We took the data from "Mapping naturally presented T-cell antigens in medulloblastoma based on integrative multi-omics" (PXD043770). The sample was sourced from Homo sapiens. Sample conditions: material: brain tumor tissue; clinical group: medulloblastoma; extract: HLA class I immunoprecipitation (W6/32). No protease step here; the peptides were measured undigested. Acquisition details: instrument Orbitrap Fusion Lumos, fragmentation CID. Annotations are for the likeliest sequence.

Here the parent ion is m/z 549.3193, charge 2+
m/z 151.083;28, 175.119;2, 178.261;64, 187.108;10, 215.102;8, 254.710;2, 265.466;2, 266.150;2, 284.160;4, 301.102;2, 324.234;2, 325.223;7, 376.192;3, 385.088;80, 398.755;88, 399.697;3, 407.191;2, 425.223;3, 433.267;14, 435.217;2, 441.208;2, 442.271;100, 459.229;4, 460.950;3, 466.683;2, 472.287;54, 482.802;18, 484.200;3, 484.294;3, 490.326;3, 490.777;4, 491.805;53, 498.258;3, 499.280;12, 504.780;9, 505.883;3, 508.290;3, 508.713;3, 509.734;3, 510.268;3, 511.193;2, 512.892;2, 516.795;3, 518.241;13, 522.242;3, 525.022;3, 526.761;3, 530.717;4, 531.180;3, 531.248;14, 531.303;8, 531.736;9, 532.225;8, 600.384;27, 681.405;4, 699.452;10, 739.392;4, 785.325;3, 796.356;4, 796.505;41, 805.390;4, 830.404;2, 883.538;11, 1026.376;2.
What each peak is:
| m/z | ion |
|---|---|
| 175.119 | y1 |
| 187.108 | a2 |
| 215.102 | b2 |
| 266.150 | VSP-H2O internal |
| 284.160 | VSP internal |
| 325.223 | PVK internal |
| 398.755 | y7++ |
| 433.267 | y8-H2O++ |
| 442.271 | y8++ |
| 472.287 | y4 |
| 482.802 | y9-H2O++ |
| 491.805 | y9++ |
| 498.258 | b5 |
| 600.384 | y5 |
| 699.452 | y6 |
| 796.505 | y7 |
| 883.538 | y8 |
Putative peptide: DVSPVKPLSR
Certainty: 0.99
Error: -0.0 ppm | Bond coverage: 7 of 9 | Protein match: Microprocessor complex subunit DGCR8 (DGCR8, Q8WYQ5) | Organism: Homo sapiens | Order not fixed by the main ion series: P7-S9